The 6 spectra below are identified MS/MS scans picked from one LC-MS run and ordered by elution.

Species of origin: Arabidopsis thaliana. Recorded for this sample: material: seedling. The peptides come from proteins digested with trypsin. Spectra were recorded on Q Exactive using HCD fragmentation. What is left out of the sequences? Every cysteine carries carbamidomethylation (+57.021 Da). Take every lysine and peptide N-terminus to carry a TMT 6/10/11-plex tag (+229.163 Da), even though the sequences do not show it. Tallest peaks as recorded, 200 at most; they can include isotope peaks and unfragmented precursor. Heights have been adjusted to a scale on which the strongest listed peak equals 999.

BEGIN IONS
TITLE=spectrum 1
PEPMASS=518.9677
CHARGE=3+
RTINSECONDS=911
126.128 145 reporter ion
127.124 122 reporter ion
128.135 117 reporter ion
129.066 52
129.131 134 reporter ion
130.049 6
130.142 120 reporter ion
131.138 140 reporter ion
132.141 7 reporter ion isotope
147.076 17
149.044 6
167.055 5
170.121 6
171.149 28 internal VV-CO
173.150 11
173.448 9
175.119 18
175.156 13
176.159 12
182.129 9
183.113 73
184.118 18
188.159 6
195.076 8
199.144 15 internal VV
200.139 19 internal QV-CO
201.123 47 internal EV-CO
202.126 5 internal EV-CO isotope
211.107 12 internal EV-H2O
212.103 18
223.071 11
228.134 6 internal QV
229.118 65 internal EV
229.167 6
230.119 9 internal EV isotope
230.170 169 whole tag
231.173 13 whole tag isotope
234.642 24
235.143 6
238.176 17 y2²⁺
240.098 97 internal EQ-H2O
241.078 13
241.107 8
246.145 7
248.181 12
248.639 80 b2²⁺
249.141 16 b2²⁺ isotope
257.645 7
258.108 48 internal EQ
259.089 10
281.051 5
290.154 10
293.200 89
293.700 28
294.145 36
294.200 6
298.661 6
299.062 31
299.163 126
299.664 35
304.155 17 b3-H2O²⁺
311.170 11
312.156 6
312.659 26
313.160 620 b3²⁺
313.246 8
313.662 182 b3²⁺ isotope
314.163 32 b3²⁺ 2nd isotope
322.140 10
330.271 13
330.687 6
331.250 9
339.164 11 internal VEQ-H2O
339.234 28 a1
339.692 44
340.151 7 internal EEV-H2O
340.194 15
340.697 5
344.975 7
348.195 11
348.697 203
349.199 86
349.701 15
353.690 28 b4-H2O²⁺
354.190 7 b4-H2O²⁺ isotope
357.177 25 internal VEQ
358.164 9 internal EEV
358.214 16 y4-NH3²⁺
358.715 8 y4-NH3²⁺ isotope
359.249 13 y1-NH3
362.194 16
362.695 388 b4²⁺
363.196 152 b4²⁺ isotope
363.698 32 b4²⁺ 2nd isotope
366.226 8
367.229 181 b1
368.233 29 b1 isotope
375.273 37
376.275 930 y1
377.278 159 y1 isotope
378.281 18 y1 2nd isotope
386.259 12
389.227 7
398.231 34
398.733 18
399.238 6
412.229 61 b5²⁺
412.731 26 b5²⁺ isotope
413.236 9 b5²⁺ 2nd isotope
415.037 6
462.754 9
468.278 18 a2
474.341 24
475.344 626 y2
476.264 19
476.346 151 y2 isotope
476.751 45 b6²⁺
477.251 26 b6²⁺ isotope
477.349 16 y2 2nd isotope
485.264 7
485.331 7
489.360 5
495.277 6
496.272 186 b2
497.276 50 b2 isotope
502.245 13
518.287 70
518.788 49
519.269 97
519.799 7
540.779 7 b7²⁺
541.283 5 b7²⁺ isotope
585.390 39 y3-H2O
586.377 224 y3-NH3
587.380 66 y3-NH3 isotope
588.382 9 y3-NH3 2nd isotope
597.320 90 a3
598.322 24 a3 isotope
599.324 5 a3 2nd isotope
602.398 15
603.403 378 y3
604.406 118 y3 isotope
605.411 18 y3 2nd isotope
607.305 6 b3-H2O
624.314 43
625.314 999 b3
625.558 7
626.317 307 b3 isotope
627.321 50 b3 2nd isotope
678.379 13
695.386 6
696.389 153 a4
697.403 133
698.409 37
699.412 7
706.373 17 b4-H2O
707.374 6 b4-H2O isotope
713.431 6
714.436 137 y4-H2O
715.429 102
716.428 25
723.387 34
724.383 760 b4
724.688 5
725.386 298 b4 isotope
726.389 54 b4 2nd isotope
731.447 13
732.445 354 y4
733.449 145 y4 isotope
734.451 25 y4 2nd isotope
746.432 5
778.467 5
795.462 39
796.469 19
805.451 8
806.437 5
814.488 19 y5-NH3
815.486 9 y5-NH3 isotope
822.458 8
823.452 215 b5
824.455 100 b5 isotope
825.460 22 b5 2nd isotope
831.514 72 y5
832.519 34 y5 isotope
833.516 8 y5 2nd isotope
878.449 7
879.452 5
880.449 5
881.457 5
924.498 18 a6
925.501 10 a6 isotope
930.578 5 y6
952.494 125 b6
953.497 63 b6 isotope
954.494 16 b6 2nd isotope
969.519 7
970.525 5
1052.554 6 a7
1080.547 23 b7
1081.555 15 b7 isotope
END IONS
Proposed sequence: HEEVVEQVK
P(correct): 0.99
Mods: only the fixed ones

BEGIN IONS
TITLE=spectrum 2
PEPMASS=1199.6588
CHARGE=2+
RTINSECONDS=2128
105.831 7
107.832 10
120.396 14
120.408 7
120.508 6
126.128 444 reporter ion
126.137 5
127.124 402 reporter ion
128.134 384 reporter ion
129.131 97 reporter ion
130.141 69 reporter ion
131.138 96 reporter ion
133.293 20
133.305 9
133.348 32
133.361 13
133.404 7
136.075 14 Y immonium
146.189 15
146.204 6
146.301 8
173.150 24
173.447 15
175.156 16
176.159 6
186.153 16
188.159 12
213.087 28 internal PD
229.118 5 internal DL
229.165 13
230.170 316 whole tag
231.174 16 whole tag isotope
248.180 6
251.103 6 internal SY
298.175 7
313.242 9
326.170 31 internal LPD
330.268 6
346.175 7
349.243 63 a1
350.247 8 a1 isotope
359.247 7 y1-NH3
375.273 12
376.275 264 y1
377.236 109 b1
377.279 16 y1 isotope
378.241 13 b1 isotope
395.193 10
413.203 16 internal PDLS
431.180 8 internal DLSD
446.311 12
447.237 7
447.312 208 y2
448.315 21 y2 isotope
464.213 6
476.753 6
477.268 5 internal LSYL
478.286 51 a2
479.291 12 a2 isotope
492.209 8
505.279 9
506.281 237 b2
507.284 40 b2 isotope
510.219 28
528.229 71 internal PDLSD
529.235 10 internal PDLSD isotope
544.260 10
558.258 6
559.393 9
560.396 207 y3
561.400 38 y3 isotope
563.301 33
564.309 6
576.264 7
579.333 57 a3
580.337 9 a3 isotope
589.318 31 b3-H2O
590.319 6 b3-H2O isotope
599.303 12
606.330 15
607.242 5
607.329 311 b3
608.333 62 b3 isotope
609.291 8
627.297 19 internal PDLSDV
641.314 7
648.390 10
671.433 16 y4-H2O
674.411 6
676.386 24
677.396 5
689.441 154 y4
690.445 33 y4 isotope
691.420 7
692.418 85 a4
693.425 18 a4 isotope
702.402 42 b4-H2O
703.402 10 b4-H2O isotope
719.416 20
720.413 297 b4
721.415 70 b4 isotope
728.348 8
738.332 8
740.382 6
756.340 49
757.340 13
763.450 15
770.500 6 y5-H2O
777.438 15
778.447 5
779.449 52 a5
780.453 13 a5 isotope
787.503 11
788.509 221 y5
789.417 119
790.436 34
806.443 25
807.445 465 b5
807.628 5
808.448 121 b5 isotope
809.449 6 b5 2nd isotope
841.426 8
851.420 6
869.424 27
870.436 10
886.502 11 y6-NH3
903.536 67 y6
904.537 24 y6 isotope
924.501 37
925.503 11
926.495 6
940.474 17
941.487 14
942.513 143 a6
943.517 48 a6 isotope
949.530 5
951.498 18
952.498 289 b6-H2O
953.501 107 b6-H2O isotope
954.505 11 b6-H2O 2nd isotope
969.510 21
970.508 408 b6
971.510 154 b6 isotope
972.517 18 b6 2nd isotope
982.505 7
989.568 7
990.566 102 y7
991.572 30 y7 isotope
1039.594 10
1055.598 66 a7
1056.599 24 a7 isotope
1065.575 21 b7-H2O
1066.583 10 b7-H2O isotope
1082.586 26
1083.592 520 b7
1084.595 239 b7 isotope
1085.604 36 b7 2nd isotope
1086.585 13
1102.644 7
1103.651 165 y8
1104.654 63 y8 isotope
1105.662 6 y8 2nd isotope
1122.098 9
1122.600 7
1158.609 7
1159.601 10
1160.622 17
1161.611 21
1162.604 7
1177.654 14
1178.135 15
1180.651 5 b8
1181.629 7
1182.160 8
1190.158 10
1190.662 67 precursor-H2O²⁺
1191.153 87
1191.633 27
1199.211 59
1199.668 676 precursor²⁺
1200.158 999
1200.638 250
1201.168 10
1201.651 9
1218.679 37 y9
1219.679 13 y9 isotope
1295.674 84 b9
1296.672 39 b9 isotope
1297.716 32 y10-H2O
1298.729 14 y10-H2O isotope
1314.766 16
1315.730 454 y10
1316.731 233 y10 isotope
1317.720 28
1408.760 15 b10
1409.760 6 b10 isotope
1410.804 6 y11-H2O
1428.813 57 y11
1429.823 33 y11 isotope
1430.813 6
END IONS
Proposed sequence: FETLSYLPDLSDVELAK
P(correct): 0.99
Mods: only the fixed ones

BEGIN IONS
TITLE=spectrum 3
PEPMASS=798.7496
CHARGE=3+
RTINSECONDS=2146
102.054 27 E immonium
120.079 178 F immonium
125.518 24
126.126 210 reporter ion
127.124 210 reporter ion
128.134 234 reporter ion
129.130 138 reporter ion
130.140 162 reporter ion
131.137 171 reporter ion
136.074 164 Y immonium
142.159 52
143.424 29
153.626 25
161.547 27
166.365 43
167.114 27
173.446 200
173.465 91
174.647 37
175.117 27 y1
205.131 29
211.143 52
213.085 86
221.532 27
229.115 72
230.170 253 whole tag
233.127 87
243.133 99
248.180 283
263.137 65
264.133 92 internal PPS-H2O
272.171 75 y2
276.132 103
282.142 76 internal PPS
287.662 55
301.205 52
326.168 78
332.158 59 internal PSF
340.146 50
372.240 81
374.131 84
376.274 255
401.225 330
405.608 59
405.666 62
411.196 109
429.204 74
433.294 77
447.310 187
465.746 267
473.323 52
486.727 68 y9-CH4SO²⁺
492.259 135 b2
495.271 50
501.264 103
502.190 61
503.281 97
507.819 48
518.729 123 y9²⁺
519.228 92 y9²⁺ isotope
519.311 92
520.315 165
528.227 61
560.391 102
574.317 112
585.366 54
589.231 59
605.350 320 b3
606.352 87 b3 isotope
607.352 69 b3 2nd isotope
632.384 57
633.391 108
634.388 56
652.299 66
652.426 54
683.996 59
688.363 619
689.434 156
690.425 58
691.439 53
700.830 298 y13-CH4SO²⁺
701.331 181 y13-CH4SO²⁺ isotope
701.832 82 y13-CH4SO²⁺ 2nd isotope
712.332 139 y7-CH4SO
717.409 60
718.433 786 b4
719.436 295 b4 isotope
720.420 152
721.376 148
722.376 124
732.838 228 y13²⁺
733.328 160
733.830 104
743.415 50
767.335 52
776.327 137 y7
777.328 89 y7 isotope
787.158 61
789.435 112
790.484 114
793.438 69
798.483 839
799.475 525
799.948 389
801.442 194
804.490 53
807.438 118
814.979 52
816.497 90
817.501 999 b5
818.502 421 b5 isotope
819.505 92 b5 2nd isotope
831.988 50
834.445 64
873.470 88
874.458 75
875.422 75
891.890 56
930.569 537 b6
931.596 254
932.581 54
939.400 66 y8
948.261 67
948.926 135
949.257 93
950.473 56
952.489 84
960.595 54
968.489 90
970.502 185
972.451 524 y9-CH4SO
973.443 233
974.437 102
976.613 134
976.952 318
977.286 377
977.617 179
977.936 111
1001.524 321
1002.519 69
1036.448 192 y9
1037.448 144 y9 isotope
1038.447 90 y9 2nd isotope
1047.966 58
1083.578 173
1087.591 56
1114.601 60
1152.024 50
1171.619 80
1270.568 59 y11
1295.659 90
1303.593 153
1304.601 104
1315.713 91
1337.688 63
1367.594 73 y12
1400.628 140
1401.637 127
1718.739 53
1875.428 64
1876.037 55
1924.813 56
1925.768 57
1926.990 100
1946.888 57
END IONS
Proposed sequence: FDLLVLPPSFPYGGM(ox)ENPR
P(correct): 0.99
Mods: oxidation on M15

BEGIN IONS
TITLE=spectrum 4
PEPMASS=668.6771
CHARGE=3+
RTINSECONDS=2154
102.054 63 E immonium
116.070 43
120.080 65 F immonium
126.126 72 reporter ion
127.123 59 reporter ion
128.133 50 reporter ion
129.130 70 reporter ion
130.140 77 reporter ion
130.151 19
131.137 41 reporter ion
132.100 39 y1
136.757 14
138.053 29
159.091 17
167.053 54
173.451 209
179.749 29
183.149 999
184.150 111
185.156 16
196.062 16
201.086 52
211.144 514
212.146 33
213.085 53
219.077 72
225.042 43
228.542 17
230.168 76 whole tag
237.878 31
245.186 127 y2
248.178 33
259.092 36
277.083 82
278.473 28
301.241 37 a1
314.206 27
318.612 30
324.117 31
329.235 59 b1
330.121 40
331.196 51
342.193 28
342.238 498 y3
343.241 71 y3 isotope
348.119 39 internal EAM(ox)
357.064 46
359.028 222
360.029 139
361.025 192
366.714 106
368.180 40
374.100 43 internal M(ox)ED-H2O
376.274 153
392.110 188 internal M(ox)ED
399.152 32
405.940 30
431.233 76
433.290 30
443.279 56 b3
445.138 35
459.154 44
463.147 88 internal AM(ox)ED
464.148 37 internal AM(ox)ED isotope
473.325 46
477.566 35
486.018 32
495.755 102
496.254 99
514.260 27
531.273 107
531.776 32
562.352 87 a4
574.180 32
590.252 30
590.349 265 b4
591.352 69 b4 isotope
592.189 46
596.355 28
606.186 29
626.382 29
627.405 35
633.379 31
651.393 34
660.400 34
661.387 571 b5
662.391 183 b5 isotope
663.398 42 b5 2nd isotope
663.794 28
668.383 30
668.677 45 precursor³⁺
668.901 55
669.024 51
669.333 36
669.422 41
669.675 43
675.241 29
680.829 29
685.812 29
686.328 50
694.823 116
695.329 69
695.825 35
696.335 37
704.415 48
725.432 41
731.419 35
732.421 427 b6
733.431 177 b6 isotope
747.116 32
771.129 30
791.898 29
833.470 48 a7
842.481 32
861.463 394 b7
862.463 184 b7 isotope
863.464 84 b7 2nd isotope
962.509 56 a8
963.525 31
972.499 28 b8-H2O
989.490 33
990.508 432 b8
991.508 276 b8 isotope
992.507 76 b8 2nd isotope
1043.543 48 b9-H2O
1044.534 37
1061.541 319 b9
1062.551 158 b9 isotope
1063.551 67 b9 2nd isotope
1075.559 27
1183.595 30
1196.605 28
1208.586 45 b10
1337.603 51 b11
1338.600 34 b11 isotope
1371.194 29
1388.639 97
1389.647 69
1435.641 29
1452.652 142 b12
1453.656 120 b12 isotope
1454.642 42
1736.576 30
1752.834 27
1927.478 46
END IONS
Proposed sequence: VGGFAAEEAM(ox)EDPIPIL
P(correct): 0.99
Mods: oxidation on M10

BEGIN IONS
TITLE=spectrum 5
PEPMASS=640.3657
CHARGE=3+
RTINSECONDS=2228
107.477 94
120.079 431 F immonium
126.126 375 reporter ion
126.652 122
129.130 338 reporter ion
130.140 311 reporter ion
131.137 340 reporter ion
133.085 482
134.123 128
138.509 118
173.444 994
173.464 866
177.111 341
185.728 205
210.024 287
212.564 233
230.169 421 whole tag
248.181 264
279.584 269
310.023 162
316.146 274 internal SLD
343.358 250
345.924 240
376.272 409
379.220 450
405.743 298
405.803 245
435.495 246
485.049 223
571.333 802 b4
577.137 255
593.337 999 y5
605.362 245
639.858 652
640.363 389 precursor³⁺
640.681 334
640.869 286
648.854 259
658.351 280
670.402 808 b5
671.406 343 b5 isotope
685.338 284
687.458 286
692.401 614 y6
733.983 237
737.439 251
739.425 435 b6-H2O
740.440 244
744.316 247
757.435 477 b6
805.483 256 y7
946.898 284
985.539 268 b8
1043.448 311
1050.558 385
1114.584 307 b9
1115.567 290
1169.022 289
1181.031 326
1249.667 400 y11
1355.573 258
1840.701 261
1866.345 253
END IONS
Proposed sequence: GVQGVSLDELVGIFTR
P(correct): 0.90
Mods: only the fixed ones | Species: Arabidopsis thaliana

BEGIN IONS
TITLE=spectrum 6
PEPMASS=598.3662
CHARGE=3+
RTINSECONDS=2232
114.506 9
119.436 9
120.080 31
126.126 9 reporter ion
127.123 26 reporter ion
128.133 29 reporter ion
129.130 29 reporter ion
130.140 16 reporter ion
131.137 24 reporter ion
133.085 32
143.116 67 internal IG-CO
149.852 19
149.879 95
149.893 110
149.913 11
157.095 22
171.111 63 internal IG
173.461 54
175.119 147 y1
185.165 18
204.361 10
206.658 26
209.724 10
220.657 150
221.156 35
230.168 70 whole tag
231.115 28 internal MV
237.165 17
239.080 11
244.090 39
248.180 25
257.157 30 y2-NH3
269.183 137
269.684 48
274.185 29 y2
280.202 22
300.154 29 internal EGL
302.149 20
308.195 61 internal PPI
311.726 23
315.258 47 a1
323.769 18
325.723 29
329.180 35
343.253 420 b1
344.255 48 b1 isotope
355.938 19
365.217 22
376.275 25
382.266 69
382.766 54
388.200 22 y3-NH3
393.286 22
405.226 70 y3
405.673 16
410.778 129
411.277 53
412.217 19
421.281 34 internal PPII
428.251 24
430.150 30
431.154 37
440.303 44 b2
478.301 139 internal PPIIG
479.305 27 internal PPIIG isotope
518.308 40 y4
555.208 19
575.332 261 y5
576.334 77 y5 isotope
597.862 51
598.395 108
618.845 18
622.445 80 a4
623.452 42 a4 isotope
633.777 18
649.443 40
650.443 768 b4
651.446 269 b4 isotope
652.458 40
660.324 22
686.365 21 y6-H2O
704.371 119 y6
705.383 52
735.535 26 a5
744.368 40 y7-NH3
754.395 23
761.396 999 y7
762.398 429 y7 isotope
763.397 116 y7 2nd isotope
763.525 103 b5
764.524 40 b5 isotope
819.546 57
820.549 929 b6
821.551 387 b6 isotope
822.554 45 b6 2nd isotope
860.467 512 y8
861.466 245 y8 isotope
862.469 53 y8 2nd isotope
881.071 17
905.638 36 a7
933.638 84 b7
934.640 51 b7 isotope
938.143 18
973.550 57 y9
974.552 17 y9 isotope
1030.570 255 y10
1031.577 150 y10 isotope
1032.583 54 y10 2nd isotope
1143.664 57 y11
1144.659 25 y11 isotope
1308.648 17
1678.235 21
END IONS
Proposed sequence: IPPIIGIVGEGLMVR
P(correct): 0.99
Mods: only the fixed ones